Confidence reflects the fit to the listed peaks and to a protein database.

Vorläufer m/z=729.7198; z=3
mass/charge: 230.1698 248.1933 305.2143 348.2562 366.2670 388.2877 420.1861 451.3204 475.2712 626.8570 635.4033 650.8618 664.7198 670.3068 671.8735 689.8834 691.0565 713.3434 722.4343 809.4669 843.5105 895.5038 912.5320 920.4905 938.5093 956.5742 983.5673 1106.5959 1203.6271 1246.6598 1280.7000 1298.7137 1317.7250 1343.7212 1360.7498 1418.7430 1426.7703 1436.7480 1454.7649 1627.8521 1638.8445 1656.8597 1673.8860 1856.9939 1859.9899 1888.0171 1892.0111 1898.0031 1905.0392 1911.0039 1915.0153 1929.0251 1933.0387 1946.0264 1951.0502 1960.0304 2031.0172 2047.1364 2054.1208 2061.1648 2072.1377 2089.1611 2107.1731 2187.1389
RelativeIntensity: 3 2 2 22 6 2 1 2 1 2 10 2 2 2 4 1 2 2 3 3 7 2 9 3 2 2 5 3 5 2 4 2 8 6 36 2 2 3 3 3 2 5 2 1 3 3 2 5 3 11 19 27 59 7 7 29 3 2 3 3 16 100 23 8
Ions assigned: 451.32 y1; 635.40 y3; 722.43 y4; 809.47 y5; 938.51 y6; 1106.60 y8; 843.51 b4; 920.49 y6-H2O; 1246.66 y10-H3PO4; 912.53 b5-H3PO4; 983.57 b6-H3PO4; 1280.70 b9-H3PO4; 1454.76 b11-H3PO4; 1638.84 b13-H3PO4; 2187.14 precursor; 305.21 whole tag
Peptide: (tmtpro)-RRPES(ph)APAESSPSK(tmtpro) (prob. 90%)
Modifications: a TMTpro tag on the N-terminus, phosphorylation on S5 and a TMTpro tag on K14
Molecular formula: C77[13C]14H154N23[15N]4O32P
Precursor error: +1.5 ppm
Share of listed intensity explained: 13%
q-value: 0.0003
Source protein: Son of sevenless homolog 1 (Drosophila) (Sos1, A6H9Q3)
Position in protein: 1143-1156
Species: Rattus norvegicus
Precursor neutral mass: 2186.138 Da

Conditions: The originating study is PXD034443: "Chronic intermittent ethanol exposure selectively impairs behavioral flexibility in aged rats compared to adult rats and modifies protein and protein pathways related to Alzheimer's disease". Sample organism: Rattus norvegicus. Experimental condition: material: hippocampus; time: aged (70 weeks old at start); extract: phosphopeptide enrichment; tmt mix: ethanol gavage and water gavage rats; fraction: 5. The sample was digested using trypsin. For these measurements the instrument was Q Exactive HF.